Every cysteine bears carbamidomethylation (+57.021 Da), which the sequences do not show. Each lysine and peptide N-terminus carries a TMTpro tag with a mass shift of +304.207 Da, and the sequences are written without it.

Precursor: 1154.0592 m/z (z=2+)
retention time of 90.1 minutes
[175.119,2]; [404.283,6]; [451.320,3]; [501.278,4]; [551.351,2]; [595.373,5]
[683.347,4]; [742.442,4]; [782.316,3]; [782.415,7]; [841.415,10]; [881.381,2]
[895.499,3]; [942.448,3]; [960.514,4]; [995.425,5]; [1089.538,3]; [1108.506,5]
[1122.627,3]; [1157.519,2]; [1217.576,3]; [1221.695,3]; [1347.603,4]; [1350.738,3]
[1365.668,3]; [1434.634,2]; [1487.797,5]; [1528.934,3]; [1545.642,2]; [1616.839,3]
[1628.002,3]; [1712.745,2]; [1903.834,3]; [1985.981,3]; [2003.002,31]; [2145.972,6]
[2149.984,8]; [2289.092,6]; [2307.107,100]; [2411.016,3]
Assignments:
451.320	y1 +K
595.373	y3 +GS
742.442	y4 +F
960.514	y6 +SM
1365.668	y9 +FEE
1903.834	y13
404.283	b1 +V
551.351	b2 +F
942.448	b5 +CCA
1347.603	b8 +FEE
1434.634	b9 +S
1712.745	b11 +MF
2307.107	prec
Putative IDs:
1. VFCCAFEESMFGSK	0.98
Chemical formula: C90[13C]14H157N19[15N]4O29S3 | Share of listed intensity explained: 51% | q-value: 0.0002 | Protein: Gamma-aminobutyric acid type B receptor subunit 2 (Gabbr2, O88871) | Protein positions: 262-275 | Organism: Rattus norvegicus | Observed mass: 2306.104 Da | Residues whose order the peaks leave open: C3-A5, F6-E8, G12-S13

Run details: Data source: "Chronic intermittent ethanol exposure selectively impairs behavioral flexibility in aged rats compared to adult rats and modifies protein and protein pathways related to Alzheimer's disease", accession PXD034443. The sample comes from Rattus norvegicus. Conditions of this sample: material: hippocampus; time: aged (70 weeks old at start); tmt mix: ethanol gavage and water gavage rats; fraction: 10. Proteins were digested with trypsin. Analysis was carried out on Q Exactive HF.